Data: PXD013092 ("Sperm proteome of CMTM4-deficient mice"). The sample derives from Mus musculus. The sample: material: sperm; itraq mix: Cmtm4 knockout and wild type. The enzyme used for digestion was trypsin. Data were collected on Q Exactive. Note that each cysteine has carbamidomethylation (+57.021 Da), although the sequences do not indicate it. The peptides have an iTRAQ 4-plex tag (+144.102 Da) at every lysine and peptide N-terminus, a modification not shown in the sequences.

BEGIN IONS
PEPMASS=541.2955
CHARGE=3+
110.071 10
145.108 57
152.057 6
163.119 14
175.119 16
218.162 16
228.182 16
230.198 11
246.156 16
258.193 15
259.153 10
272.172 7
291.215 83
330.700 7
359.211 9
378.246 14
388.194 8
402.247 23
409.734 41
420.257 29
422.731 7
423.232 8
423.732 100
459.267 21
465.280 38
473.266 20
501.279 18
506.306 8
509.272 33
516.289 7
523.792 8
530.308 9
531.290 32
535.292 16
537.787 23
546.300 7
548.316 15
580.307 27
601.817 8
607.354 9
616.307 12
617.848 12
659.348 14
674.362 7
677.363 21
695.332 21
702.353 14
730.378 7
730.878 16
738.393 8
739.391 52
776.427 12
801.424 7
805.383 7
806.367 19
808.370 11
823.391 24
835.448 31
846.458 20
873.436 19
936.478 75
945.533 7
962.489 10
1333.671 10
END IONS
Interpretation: NEKGEVEQEK
Confidence: firm, 99%
Modified residues: only the fixed ones
Precursor error: -2.3 ppm
Matched intensity: 45%
Backbone bonds with an ion: 9 of 9
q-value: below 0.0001
Protein: Plasma membrane calcium-transporting ATPase 4 (Atp2b4, Q6Q477)
Neutral mass: 1620.865 Da
Residues the ladder does not order: none
Assigned peaks: {"b(5)++": 423.732, "y(1)": 291.215, "cleaved tag": 145.108, "y(3)-NH3": 531.290, "y(2)": 420.257, "b(7)++": 537.787, "y(2)-H2O": 402.247, "int(EKG)": 459.267, "y(4)": 677.363, "b(5)": 846.458, "b(6)++": 473.266, "precursor-H2O+++": 535.292, "y(3)": 548.316, "y(4)-H2O": 659.348, "y(5)": 776.427, "y(8)++": 617.848, "b(1)": 259.153, "y(7)": 962.489, "y(3)-H2O": 530.308, "b(4)++": 359.211, "b(8)++": 601.817, "b(2)": 388.194, "b(6)": 945.533, "b(3)++": 330.700}